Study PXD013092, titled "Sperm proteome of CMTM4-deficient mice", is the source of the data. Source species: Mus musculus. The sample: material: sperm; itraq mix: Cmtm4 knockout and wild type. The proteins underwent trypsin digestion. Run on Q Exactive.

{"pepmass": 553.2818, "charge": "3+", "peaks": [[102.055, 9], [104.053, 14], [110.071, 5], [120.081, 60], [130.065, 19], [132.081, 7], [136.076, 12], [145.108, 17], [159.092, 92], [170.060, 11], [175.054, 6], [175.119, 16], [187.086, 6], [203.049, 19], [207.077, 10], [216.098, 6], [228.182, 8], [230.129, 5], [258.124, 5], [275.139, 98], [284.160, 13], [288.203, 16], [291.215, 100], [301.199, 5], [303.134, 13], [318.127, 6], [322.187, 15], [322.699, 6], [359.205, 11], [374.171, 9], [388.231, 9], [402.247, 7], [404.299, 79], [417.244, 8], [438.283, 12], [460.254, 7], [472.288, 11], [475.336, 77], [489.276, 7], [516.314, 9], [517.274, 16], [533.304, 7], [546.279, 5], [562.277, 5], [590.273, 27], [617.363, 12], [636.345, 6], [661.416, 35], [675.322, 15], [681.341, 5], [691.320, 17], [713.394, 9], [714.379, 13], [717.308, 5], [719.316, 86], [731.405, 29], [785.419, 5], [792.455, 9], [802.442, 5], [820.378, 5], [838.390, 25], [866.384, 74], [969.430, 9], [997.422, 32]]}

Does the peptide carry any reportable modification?
Yes; acetylation on the N-terminus, carbamidomethylation on C1, an iTRAQ 4-plex tag on K3 and an iTRAQ 4-plex tag on K10.

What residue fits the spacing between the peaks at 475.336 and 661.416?
A residue mass of 186.079, that of tryptophan (W), matches the observed gap of 186.080.

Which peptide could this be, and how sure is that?
#1 [+42.0106]-C[+57.0215]DK[+144.1021]EFMWALK[+144.1021] (near certain)

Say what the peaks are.
102.055	E immonium
104.053	M immonium
120.081	F immonium
145.108	whole tag
159.092	W immonium
175.054	a1
203.049	b1
230.129	internal WA-CO
258.124	internal WA
291.215	y1
318.127	internal MW
322.699	y4-NH3++
388.231	internal DK[+144.1021]
402.247	internal K[+144.1021]E
404.299	y2
475.336	y3
517.274	internal DK[+144.1021]E
562.277	a3
590.273	b3
661.416	y4
691.320	a4
719.316	b4
792.455	y5
838.390	a5
866.384	b5
969.430	a6
997.422	b6